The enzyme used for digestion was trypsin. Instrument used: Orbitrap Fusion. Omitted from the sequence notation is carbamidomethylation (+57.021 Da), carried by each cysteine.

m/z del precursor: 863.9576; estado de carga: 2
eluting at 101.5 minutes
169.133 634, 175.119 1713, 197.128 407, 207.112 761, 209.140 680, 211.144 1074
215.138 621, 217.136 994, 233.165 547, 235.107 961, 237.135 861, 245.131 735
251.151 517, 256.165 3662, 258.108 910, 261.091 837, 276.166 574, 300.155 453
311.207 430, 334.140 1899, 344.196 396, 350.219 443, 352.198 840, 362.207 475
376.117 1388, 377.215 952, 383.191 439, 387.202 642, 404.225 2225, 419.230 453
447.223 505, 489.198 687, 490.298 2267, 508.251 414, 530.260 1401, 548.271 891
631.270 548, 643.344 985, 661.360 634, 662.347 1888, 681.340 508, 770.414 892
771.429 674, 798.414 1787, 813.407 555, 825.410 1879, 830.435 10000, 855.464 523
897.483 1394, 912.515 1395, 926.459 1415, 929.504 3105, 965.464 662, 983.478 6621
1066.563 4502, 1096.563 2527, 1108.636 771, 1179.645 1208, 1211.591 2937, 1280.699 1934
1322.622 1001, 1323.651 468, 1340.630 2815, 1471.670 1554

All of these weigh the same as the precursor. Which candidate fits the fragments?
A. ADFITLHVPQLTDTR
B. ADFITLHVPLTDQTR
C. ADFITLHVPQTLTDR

B: ADFITLHVPLTDQTR. Matching b and y ions: 13 for A, 15 for B and 12 for C.

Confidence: 0.99
Fragment matches: 175.119 [y_1], 276.166 [y_2], 404.225 [y_3], 830.435 [y_7], 929.504 [y_8], 1066.563 [y_9], 1179.645 [y_10], 1280.699 [y_11], 334.140 [b_3], 447.223 [b_4], 548.271 [b_5], 661.360 [b_6], 798.414 [b_7], 897.483 [b_8], 662.347 [b_12²⁺], 387.202 [y_3-NH3], 813.407 [y_7-NH3], 530.260 [b_5-H2O], 643.344 [b_6-H2O], 419.230 [a_4], 770.414 [a_7], 169.133 [internal-VP-CO], 197.128 [internal-VP], 209.140 [internal-HV-CO], 211.144 [internal-PL], 215.138 [internal-IT], 237.135 [internal-HV], 251.151 [internal-LH], 344.196 [internal-FIT-H2O], 350.219 [internal-LHV], 352.198 [internal-TLH], 362.207 [internal-FIT]
Probably mixed in: AALMEDLGTYGDITTR [z=2] - 256.165 [b_3], 377.215 [y_3], 490.298 [y_4], 825.410 [y_7], 926.459 [y_8], 983.478 [y_9], 1096.563 [y_10], 1211.591 [y_11], 1340.630 [y_12], 1471.670 [y_13]